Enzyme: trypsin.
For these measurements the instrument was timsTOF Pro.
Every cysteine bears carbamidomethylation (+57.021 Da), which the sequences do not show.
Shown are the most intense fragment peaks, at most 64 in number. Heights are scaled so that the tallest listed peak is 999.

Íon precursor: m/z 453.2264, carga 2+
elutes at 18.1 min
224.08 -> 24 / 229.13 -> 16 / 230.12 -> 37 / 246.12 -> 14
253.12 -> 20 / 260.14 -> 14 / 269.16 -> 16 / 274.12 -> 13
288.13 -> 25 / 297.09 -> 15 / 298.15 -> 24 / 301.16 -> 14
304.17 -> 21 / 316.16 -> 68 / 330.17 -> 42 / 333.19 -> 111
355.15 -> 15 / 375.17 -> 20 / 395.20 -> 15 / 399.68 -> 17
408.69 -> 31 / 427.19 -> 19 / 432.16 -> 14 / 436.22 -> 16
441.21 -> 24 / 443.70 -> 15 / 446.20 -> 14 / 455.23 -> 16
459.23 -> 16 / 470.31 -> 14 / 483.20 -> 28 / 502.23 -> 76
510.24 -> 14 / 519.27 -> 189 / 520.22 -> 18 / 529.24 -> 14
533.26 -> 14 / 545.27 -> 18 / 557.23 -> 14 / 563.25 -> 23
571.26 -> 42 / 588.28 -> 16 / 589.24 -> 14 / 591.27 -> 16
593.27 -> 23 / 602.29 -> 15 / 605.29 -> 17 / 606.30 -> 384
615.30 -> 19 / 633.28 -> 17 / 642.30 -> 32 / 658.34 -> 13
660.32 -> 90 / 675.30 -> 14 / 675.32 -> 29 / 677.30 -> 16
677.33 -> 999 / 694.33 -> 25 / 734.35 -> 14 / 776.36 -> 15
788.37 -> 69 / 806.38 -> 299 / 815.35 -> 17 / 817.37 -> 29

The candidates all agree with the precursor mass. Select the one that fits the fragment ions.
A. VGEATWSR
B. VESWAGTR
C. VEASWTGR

C: VEASWTGR. The counts of b and y ions that match are 1 for A, 4 for B and 6 for C.

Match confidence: 99%
Fragment matches: y4++ (260.14), internal-WT (288.13), y3-NH3 (316.16), y6-H2O++ (330.17), y3 (333.19), internal-SWT (375.17), internal-ASWT (446.20), y4-NH3 (502.23), y4 (519.27), y5-H2O (588.28), y5 (606.30), y6-NH3 (660.32), y6 (677.33), y7-H2O (788.37), y7 (806.38)